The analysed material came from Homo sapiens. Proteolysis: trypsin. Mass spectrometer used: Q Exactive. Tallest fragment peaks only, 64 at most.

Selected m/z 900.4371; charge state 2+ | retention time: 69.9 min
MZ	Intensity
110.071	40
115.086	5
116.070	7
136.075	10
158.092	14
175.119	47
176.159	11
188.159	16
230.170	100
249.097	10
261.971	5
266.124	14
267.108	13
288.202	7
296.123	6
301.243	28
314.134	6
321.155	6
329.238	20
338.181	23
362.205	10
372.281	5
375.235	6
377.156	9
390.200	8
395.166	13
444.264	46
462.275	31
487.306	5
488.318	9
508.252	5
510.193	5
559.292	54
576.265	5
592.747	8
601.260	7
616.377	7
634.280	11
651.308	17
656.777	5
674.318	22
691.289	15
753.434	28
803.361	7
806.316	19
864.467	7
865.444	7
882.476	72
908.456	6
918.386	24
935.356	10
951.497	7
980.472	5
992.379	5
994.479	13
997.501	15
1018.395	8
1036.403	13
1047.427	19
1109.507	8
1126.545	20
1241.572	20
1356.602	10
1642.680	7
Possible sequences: {"(tmt)-VDN(deam)DEN(deam)EHQLSLR": 0.99}
Calculated mass: 1798.8536 Da
Error: +3.3 ppm
Backbone bonds with an ion: 12 of 12
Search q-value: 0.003
Species: Homo sapiens
Observed mass: 1798.860 Da
Order not fixed by the main ion series: none
Assigned peaks: tag ion at 230.170; y7 at 882.476; b3 at 559.292; y1 at 175.119; b2 at 444.264; imm H at 110.071; a1 at 301.243; y6 at 753.434; b6 at 918.386; b4 at 674.318; y10 at 1241.572; y9 at 1126.545; b1 at 329.238; b7 at 1047.427; y8 at 997.501; y1-NH3 at 158.092; HQ internal at 266.124; EH internal at 267.108; EHQ internal at 395.166; y11 at 1356.602; EH-H2O internal at 249.097; y4 at 488.318; EHQ-H2O internal at 377.156; b8(2+) at 592.747; y5 at 616.377; y7-NH3 at 865.444; y7-H2O at 864.467; b5 at 803.361; y2 at 288.202; y3 at 375.235; N(deam)EHQ internal at 510.193; EHQL internal at 508.252; y8-NH3 at 980.472; b9(2+) at 656.777